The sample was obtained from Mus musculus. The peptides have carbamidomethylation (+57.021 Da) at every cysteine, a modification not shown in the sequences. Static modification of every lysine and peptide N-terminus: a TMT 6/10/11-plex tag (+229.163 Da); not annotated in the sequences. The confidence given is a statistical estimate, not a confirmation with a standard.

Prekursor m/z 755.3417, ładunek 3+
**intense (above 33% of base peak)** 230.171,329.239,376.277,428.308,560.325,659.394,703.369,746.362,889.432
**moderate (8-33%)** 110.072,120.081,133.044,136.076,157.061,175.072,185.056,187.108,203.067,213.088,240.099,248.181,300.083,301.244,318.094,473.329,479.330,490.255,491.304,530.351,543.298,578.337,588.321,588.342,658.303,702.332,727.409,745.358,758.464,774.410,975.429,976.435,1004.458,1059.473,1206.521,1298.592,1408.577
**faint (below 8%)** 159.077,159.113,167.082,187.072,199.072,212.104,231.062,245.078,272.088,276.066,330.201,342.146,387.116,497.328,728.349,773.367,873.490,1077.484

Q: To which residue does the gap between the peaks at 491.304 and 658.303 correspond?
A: Difference 166.999, in line with serine (S) with phosphorylation (residue mass 166.998).

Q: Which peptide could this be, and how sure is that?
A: VVCDADDSDSDVVS(+79.97)DK
Estimated confidence: 0.99

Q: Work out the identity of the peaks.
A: 133.044 = imm(C(cam)); 159.077 = int(DA-CO); 175.072 = int(DS-CO); 185.056 = int(DS-H2O); 187.072 = int(DA); 203.067 = int(DS); 230.171 = whole tag; 231.062 = int(DD); 276.066 = int(CD); 300.083 = int(DDS-H2O); 301.244 = a(1); 318.094 = int(DDS); 329.239 = b(1); 330.201 = y(4)-H3PO4^2+; 376.277 = y(1); 428.308 = b(2); 491.304 = y(2); 588.342 = b(3); 658.303 = y(3); 659.394 = y(4)-H3PO4; 703.369 = b(4); 758.464 = y(5)-H3PO4; 774.410 = b(5); 873.490 = y(6)-H3PO4; 889.432 = b(6); 1004.458 = b(7); 1206.521 = b(9); 1408.577 = b(11)